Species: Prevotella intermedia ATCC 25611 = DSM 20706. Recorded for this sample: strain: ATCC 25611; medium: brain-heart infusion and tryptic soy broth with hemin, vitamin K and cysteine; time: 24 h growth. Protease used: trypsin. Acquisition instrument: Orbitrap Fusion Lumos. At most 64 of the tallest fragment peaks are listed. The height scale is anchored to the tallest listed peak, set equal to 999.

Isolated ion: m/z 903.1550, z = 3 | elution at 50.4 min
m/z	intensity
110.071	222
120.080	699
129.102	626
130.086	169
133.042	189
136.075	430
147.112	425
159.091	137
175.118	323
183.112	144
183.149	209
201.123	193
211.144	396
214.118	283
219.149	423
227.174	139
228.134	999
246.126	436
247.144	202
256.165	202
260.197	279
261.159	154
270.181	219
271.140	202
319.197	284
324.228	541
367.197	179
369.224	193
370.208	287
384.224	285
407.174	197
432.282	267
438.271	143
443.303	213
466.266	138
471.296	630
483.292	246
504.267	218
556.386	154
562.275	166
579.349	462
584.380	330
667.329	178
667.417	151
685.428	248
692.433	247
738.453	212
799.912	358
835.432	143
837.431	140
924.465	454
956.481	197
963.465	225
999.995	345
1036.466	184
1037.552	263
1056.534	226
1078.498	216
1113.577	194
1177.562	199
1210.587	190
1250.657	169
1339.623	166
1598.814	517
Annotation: 147.112 is y1 +K, 260.197 is y2 +L, 504.267 is y4 +DE, 667.329 is y5 +Y, 837.431 is y7 +GL, 924.465 is y8 +S, 1037.552 is y9 +I, 1250.657 is y11 +NV, 1598.814 is y15, 799.912 is y15²⁺, 835.432 is y16²⁺ +A, 956.481 is y19²⁺ +GGQ, 999.995 is y20²⁺ +S, 1056.534 is y21²⁺ +L, 228.134 is b2 +IN, 384.224 is b4 +VG, 483.292 is b5 +V, 129.102 is y1-H2O, 130.086 is y1-NH3, 367.197 is b4-NH3, 466.266 is b5-NH3, 579.349 is b6-NH3, 692.433 is b7-NH3, 183.112 is internal LS-H2O, 201.123 is internal LS, 214.118 is internal NV, 227.174 is internal IL, 256.165 is internal VGV, 270.181 is internal GVI, 271.140 is internal NVG, 370.208 is internal NVGV, 562.275 is internal PGGHNV, 110.071 is H immonium, 136.075 is Y immonium
Assignment: INVGVILSGGQAPGGHNVISGLYDELK (confidence 98%)
Modified residues: none; Chemical formula: C120H195N33O38; Error: +3.4 ppm; Backbone bonds with an ion: 16 of 26; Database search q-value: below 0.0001; Taxon: Prevotella intermedia; Neutral mass: 2706.443 Da